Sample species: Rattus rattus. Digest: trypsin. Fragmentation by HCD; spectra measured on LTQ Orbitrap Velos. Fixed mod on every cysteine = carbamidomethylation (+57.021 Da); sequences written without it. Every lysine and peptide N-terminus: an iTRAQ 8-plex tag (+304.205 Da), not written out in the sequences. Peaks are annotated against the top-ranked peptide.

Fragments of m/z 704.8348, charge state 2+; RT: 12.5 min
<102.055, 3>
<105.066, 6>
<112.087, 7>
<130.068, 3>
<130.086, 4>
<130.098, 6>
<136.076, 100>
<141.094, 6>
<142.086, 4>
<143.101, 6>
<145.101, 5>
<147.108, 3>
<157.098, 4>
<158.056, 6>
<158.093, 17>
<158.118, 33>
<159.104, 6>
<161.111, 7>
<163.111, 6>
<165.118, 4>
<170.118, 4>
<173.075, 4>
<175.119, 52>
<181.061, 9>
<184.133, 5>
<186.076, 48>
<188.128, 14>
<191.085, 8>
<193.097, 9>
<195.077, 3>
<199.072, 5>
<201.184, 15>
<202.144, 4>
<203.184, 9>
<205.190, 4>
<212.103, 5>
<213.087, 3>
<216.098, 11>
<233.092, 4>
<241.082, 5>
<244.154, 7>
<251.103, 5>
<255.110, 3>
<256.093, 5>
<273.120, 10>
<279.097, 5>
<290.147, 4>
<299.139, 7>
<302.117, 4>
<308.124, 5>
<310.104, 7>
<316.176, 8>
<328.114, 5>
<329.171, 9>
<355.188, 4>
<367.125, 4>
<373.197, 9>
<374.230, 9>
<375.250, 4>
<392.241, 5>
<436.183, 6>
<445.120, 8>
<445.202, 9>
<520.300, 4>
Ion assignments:
ion	m/z
y1	175.119
y2	290.147
y7^2	445.202
b1	392.241
b2	520.300
y1-17	158.093
y2-17	273.120
y3-17	436.183
int SGY	308.124
E immonium	102.055
R-17 immonium	112.087
Y immonium	136.076
Likeliest peptide: SQESGYYDR, secure, 99%
Modifications: only the fixed ones
Precursor mass error: -1.6 ppm
Matched intensity: 37%
Precursor neutral mass: 1407.655 Da